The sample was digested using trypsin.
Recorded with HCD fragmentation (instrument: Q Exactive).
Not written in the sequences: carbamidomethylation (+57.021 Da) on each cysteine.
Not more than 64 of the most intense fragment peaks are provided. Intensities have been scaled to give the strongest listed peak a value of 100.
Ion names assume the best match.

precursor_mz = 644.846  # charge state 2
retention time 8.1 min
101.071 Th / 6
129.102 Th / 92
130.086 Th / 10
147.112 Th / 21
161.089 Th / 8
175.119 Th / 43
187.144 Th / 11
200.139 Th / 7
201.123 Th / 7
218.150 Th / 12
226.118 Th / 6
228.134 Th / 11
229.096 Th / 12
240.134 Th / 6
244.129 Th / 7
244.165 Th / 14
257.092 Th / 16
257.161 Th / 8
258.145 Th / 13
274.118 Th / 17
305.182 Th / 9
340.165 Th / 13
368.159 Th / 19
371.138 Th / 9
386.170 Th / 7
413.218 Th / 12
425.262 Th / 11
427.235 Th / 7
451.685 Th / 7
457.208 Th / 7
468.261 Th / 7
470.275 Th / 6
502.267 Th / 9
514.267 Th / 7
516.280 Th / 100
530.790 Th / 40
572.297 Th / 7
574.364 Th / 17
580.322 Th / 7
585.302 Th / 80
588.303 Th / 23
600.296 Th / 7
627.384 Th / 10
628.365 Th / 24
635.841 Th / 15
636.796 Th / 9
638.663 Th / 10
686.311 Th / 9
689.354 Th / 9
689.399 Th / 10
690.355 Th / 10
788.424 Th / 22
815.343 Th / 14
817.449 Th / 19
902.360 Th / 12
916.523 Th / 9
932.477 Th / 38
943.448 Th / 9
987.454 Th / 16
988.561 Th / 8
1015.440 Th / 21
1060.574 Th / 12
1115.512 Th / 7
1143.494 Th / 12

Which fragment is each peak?
175.119  y1+
574.364  y5+
689.399  y6+
817.449  y7+
932.477  y8+
1060.574  y9+
530.790  y9++
588.303  y10++
600.296  b5+
201.123  a2+
635.841  precursor-H2O++
101.071  Imm-Q

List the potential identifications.
IDKDQDGKITR (99%)

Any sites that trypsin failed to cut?
2, after K3 and K8.

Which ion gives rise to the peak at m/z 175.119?
At m/z 175.119 the ion is y1+, which denotes the last residue (R), charge 1+.